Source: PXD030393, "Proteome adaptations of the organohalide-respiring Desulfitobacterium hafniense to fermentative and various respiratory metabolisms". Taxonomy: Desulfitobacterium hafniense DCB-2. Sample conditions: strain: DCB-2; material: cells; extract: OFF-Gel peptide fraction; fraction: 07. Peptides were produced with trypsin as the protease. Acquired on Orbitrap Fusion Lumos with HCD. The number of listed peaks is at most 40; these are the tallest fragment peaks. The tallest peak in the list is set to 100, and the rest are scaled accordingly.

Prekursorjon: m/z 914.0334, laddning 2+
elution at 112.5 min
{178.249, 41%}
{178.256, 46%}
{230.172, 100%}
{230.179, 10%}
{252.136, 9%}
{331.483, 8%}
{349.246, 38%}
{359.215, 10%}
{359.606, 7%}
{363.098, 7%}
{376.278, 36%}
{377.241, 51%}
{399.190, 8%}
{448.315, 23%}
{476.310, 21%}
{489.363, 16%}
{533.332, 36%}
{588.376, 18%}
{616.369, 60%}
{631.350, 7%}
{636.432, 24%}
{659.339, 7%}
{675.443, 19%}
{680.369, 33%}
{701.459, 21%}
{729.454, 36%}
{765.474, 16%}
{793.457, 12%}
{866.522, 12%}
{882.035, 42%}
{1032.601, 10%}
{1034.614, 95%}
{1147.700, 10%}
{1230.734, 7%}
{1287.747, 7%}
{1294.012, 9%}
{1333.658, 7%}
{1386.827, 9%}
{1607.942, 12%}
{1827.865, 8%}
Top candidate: [TMT6plex]-FVGM[Oxidation]IPATEFLK[TMT6plex] (prob. 0.99)
Precursor error: +5.7 ppm
Matched intensity: 72%
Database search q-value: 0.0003
Observed mass: 1826.052 Da
What each peak is:
{178.249, 41%} <?>
{178.256, 46%} <?>
{230.172, 100%} <whole tag>
{230.179, 10%} <?>
{252.136, 9%} <?>
{331.483, 8%} <?>
{349.246, 38%} <a1>
{359.215, 10%} <?>
{359.606, 7%} <?>
{363.098, 7%} <?>
{376.278, 36%} <y1>
{377.241, 51%} <b1>
{399.190, 8%} <int(PATE)>
{448.315, 23%} <a2>
{476.310, 21%} <b2>
{489.363, 16%} <y2>
{533.332, 36%} <b3>
{588.376, 18%} <?>
{616.369, 60%} <b4-64>
{631.350, 7%} <?>
{636.432, 24%} <y3>
{659.339, 7%} <?>
{675.443, 19%} <?>
{680.369, 33%} <b4>
{701.459, 21%} <?>
{729.454, 36%} <b5-64>
{765.474, 16%} <y4>
{793.457, 12%} <b5>
{866.522, 12%} <y5>
{882.035, 42%} <parent-64^2>
{1032.601, 10%} <?>
{1034.614, 95%} <y7>
{1147.700, 10%} <y8>
{1230.734, 7%} <y9-64>
{1287.747, 7%} <?>
{1294.012, 9%} <?>
{1333.658, 7%} <?>
{1386.827, 9%} <y11-64>
{1607.942, 12%} <?>
{1827.865, 8%} <?>